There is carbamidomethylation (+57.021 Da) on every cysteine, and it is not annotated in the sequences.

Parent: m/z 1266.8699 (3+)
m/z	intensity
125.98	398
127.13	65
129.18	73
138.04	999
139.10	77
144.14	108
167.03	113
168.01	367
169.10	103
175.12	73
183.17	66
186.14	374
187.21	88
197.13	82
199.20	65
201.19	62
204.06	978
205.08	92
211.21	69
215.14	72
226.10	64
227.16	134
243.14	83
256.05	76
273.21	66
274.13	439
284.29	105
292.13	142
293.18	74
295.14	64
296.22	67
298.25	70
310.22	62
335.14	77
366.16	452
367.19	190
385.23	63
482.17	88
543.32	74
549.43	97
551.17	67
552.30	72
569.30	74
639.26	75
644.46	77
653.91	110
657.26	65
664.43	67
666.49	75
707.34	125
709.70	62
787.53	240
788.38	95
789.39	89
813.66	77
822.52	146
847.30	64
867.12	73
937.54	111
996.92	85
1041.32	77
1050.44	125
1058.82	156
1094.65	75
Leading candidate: none found

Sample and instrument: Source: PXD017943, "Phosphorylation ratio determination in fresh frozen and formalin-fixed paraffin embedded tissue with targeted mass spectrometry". The sample material stems from Homo sapiens. Conditions of this sample: material: fresh frozen brain tissue; clinical group: normal brain. For these measurements the instrument was Orbitrap Fusion Lumos. Fragment m/z values are accurate only to about 0.5.